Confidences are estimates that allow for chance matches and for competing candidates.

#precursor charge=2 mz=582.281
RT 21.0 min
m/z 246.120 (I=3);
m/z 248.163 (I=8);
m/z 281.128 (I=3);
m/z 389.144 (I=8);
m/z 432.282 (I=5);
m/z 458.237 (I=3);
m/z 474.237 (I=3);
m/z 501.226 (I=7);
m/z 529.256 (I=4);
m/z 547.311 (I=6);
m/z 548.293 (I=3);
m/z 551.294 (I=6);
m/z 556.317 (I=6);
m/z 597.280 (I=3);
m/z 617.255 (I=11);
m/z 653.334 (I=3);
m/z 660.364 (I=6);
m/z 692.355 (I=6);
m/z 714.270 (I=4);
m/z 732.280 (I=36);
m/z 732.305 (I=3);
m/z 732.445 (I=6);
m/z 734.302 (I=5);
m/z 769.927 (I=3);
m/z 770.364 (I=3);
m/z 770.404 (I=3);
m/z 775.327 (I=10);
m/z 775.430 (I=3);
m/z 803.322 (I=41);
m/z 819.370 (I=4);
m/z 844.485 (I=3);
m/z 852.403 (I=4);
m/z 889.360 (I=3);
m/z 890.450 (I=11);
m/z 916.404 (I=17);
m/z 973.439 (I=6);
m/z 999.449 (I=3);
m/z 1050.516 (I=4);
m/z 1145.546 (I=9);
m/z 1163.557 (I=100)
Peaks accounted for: {"248.163": "y2+", "389.144": "b3+", "432.282": "y4+", "547.311": "y5+", "617.255": "b5+", "714.270": "b6-H2O+", "732.280": "b6+", "775.327": "a7+", "775.430": "y7+", "803.322": "b7+", "916.404": "b8+", "999.449": "b9-H2O+", "1163.557": "precursor+"}
Plausible peptides: {"QYD[Dehydrated]IDDAITK": "35%"}

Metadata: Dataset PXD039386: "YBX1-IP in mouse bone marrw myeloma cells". The sample under study is from Mus musculus. Sample conditions: material: bone marrow myeloma cells; treatment: immunoprecipitation with anti-YBX1 antibody; extract: YBX1 immunoprecipitate, in-gel trypsin digest. The peptides result from digestion with trypsin. Precursors were fragmented using CID; instrument: Q Exactive HF.